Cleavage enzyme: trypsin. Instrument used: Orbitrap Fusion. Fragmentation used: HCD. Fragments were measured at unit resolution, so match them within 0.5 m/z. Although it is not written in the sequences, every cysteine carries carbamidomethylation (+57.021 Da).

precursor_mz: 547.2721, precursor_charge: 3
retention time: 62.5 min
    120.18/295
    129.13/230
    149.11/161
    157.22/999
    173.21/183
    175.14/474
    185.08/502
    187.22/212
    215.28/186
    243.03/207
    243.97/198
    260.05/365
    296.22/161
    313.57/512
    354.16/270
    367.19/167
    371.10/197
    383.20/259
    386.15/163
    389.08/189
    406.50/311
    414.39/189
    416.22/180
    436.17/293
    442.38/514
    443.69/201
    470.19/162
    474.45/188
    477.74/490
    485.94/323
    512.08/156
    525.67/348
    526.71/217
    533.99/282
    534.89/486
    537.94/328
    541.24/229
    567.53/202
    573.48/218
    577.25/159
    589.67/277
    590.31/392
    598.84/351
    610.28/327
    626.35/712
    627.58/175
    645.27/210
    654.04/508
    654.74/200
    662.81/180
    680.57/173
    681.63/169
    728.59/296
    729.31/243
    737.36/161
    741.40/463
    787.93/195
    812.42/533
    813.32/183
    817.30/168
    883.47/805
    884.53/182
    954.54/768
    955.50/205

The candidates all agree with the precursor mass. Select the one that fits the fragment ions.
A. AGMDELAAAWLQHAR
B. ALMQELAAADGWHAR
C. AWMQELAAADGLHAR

Answer: B
Number of matched b and y ions: 5 for A, 18 for B and 4 for C.

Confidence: 99%
Peak annotations: 157.22 = a2 | 175.14 = y1 | 185.08 = b2 | 383.20 = y3 | 442.38 = y8++ | 477.74 = y9++ | 485.94 = y13+++ | 598.84 = y11++ | 626.35 = y5 | 662.81 = y12++ | 728.59 = y13++ | 741.40 = y6 | 812.42 = y7 | 813.32 = y7 isotope | 883.47 = y8 | 884.53 = y8 isotope | 954.54 = y9 | 955.50 = y9 isotope